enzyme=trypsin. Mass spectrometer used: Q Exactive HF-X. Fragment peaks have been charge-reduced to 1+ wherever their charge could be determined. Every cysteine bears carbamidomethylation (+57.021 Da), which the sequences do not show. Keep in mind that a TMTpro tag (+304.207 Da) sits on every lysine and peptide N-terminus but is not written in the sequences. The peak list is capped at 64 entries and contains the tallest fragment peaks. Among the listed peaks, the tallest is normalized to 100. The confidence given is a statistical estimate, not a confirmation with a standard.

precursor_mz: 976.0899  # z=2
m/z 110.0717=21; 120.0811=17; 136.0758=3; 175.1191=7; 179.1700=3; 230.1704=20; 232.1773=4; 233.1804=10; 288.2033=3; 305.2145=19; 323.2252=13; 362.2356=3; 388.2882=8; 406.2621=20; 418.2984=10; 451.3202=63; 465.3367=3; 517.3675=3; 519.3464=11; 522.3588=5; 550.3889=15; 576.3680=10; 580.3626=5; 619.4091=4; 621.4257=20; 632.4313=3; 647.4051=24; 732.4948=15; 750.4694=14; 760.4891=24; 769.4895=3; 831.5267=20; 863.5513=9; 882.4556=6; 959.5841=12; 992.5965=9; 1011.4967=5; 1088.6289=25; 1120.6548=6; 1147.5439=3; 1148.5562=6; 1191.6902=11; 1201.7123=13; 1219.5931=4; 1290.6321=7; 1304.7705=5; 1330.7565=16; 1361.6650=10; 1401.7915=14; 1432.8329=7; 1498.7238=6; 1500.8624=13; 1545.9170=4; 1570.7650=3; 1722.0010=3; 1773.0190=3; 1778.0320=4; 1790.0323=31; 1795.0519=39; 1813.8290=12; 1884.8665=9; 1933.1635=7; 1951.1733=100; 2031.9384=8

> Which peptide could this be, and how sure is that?
TLGALAQEIEAVK (firm, 99%)

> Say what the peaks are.
305.21	intact tag
406.26	b1
451.32	y1
519.35	b2
550.39	y2
576.37	b3
619.41	a4
621.43	y3
647.41	b4
732.49	a5
750.47	y4
760.49	b5
831.53	b6
863.55	y5
959.58	b7
992.60	y6
1088.63	b8
1120.65	y7
1191.69	y8
1201.71	b9
1304.77	y9
1330.76	b10
1401.79	b11
1432.83	y11
1500.86	b12
1545.92	y12
1951.17	precursor

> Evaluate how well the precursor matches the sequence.
theoretical_mz=976.0896; error=+0.3 ppm.

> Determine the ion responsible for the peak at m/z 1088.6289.
m/z 1088.6289 is due to b8, that is, the first 8 residues (TLGALAQE), charge 1+.

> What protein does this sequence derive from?
Kinectin isoform X1 (KTN1, A0A9F2NVD8), residues 833 to 845.